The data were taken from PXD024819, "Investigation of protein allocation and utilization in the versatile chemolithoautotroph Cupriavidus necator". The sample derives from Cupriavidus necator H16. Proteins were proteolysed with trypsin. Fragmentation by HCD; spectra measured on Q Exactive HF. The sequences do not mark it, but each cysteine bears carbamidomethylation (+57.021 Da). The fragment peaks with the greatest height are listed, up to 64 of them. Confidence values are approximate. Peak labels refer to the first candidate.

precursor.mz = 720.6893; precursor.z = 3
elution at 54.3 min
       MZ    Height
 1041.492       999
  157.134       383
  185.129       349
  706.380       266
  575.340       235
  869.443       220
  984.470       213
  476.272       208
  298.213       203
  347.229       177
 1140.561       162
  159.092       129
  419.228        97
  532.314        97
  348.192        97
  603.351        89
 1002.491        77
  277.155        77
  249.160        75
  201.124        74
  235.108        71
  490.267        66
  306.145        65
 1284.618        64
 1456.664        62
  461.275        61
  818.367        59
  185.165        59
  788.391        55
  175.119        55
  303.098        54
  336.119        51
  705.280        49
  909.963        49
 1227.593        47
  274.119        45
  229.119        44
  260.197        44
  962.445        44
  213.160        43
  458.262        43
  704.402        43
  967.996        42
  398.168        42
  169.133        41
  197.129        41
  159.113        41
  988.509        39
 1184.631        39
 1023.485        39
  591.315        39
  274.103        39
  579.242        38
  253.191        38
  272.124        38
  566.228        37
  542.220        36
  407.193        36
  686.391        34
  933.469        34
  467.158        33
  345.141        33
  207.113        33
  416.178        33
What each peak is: {"y2+": 260.197, "y3+": 347.229, "y4+": 476.272, "y5+": 575.340, "y6+": 706.380, "y7+": 869.443, "y8+": 984.470, "y9+": 1041.492, "y10+": 1140.561, "y11+": 1227.593, "y12+": 1284.618, "y14+": 1456.664, "b2+": 185.129, "b3+": 298.213, "b4+": 461.275, "b5+": 532.314, "b6+": 603.351, "b7+": 704.402, "b10+": 933.469, "y4-H2O+": 458.262, "y9-H2O+": 1023.485, "b7-H2O+": 686.391, "b11-H2O+": 1002.491, "a2+": 157.134, "internal SL": 201.124, "internal YA-CO": 207.113, "internal VE": 229.119, "internal YA": 235.108, "internal IY-CO": 249.160, "internal VGD": 272.124, "internal TGN[Deamidated]": 274.103, "internal IY": 277.155, "internal YAA": 306.145, "internal GDY": 336.119, "internal ATGN[Deamidated]": 345.141, "internal IYA": 348.192, "internal YAAT": 407.193, "internal IYAA": 419.228, "internal GDYM": 467.158}
Likeliest peptide: AIIYAATGN[Deamidated]GSVGDYMVESLK 95%
Mods: deamidation on N9 | Elemental formula: C95H150N22O33S | Monoisotopic mass: 2159.0456 Da | Precursor mass error: +0.2 ppm | Intensity explained: 81% | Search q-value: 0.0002 | Source protein: Asparaginase (ansA, Q0KAG0) | Species: Cupriavidus necator | Precursor neutral mass: 2159.046 Da